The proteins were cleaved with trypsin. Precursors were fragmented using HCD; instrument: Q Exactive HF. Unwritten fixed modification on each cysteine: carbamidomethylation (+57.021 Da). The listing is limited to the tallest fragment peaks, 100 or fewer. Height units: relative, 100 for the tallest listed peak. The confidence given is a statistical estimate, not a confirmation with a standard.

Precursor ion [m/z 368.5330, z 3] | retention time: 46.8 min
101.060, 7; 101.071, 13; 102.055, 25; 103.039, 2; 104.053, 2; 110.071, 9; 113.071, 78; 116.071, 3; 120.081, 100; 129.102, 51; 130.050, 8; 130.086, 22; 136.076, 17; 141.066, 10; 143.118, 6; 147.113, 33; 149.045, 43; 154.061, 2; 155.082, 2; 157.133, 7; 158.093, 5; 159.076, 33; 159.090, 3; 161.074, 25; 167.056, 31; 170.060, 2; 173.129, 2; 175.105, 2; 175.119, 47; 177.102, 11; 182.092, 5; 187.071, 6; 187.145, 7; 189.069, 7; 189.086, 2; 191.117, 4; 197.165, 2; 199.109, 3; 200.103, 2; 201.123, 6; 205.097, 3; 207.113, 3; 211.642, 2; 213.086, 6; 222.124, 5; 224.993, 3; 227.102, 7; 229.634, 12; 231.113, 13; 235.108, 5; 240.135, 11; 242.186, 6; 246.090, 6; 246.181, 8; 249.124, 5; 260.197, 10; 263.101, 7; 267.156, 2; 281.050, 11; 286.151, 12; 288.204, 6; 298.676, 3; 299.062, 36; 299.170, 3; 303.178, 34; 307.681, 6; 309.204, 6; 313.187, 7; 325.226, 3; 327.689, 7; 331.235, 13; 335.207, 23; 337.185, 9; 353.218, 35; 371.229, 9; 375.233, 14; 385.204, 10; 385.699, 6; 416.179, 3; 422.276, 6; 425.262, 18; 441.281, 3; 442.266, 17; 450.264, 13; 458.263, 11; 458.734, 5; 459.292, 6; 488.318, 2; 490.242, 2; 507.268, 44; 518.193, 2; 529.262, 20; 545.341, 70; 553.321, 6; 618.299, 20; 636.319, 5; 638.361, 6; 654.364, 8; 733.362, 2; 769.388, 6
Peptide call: EKLPEGFQR
Match confidence: 99%
Not ruled out: nothing close
Modifications: none; Elemental formula: C49H78N14O15; Calculated monoisotopic mass: 1102.5771 Da; Explained intensity: 28%; Backbone bonds with an ion: 4 of 8; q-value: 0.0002; Observed mass: 1102.577 Da; Order not shown by the fragments: E1-L3, P4-E5, G6-F7
Peak identities:
y1	175.119
y2	303.178
y4	507.268
y6	733.362
b3	371.229
b5(2+)	299.170
y1-17	158.093
y2-17	286.151
y4-17	490.242
y5-18	618.299
b2-18	240.135
b3-18	353.218
a1	102.055
imm Q	101.071
imm F	120.081